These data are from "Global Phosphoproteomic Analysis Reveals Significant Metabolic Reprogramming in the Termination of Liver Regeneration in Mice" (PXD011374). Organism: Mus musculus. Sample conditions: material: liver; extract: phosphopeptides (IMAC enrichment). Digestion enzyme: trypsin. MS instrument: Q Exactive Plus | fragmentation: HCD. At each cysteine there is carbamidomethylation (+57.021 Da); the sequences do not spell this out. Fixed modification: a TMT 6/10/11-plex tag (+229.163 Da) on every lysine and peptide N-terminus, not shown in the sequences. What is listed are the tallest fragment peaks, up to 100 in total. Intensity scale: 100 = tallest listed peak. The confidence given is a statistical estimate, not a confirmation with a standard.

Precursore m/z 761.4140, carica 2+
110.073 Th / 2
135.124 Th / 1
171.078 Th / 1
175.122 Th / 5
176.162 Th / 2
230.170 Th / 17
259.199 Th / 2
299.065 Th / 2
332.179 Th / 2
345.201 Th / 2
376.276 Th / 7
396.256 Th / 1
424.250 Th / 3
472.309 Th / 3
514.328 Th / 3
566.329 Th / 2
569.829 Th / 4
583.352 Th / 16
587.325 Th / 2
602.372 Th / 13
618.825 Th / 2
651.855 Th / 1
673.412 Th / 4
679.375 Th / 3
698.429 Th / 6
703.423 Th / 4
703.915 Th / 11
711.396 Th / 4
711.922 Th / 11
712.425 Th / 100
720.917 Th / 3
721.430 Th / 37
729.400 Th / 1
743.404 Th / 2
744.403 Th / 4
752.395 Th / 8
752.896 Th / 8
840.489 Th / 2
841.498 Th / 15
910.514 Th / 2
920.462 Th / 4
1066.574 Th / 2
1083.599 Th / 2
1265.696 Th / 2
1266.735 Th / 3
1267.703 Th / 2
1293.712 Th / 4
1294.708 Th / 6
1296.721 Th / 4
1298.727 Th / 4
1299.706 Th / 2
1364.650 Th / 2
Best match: QRS(+79.97)PAAPEK
Confidence in the match: 0.99
Modified residues: phosphorylation on S3
Elemental formula: C57[13C]8H111N16[15N]2O21P
Precursor error: +1.1 ppm
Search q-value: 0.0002
Source protein: Cytosolic endo-beta-N-acetylglucosaminidase (Engase, Q8BX80)
Position in protein: 14-22
Protein's organism: Mus musculus
Precursor neutral mass: 1520.813 Da
Residues the ladder does not order: Q1-R2, P4-A5, P7-E8
Matched peaks: 230.17: cleaved tag | 376.28: y1 | 514.33: b2 | 583.35: b3-H3PO4 | 602.37: y3 | 673.41: y4 | 712.43: precursor-H3PO4^2 | 752.90: precursor-NH3^2 | 841.50: y6 | 910.51: y7-H3PO4 | 920.46: b6